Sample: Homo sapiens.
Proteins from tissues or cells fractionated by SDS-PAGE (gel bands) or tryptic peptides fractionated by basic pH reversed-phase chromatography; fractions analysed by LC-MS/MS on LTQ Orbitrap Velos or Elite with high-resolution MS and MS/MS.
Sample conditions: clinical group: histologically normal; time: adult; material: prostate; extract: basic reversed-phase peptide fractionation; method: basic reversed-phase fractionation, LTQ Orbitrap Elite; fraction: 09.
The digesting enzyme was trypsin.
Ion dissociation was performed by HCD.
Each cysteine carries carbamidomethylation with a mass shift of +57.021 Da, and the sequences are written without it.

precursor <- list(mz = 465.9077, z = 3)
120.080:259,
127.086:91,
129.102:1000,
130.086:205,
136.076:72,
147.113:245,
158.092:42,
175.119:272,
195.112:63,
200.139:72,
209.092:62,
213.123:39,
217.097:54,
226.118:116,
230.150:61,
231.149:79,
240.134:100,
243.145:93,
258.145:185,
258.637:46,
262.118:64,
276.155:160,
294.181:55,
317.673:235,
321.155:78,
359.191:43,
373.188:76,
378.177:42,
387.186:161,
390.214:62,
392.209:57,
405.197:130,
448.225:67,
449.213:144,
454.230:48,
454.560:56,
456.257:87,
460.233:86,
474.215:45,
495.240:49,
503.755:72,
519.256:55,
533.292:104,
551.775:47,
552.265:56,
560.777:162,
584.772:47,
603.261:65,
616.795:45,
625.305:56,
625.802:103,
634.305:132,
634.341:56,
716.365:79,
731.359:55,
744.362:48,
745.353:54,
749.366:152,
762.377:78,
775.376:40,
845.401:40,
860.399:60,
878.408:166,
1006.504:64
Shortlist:
1. KFNKEDTKEEK [99%]
Modified residues: none | Molecular formula: C60H98N16O22 | Intensity explained: 68% | Bond coverage: 9 of 10 | Source protein: Serpin B3 (SERPINB3, P29508) | Position in protein: 189-199 | Taxon: Homo sapiens | Residues the ladder does not order: F2-N3
Annotation:
mz,ion
120.08,immonium F
129.10,y1-H2O
130.09,y1-NH3
147.11,y1
230.15,int TK
243.15,int NK
258.15,y2-H2O
258.64,y4-NH3^2+
262.12,int FN
276.16,y2
317.67,y5^2+
359.19,int TKE
373.19,b3-NH3
387.19,y3-H2O
390.21,b3
405.20,y3
460.23,prec-NH3^3+
474.22,int KEDT
495.24,y8-NH3^2+
503.76,y8^2+
519.26,int FNKE
533.29,y4
551.78,b9-H2O^2+
616.80,b10-NH3^2+
625.31,b10^2+
625.80,y10-NH3^2+
634.31,y10^2+
634.34,y5
731.36,y6-H2O
744.36,b6-H2O
745.35,b6-NH3
749.37,y6
762.38,b6
860.40,y7-H2O
878.41,y7
1006.50,y8